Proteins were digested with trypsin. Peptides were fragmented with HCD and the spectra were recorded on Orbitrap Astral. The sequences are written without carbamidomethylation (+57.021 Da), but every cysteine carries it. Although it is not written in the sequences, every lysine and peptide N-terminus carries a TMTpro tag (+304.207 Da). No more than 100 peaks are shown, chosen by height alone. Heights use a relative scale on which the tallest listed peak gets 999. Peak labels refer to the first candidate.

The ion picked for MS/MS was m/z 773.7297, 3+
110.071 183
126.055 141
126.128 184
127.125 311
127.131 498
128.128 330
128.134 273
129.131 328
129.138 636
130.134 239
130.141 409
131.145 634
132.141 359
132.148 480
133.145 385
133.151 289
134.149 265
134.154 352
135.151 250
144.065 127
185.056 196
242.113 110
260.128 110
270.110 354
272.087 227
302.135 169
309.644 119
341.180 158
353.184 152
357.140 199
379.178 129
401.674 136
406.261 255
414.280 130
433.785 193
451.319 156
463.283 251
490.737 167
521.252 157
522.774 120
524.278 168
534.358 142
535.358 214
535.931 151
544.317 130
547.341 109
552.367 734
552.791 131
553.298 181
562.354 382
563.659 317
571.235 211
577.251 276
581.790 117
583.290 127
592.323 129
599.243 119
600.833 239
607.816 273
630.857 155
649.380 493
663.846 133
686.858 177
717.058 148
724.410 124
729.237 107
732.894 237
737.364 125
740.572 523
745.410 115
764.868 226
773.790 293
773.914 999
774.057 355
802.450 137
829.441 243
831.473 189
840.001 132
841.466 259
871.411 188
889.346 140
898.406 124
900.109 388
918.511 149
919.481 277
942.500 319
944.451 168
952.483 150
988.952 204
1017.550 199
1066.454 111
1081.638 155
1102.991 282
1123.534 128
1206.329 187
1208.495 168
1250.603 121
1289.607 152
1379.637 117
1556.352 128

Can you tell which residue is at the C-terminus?
Lysine (K).

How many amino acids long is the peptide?
18 residues long.

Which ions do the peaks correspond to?
y1 +K (451.32), y2 +T (552.37), y5 +SDS (841.47), y6 +T (942.50), b1 +T (406.26), b2 +G (463.28), b3 +V (562.35), b4 +S (649.38), b8 (1017.55), a3 (534.36), tag reporter (126.13), tag reporter (127.13), tag reporter (127.13), tag reporter (128.13), tag reporter (128.13), tag reporter (129.13), tag reporter (129.14), tag reporter (130.13), tag reporter (130.14), tag reporter (131.15), tag reporter (132.14), tag reporter (132.15), tag reporter (133.15), tag reporter (133.15), tag reporter (134.15), tag reporter (134.15), tag reporter (135.15)

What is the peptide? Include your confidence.
* TGVSPGDVSDSATSDSTK | high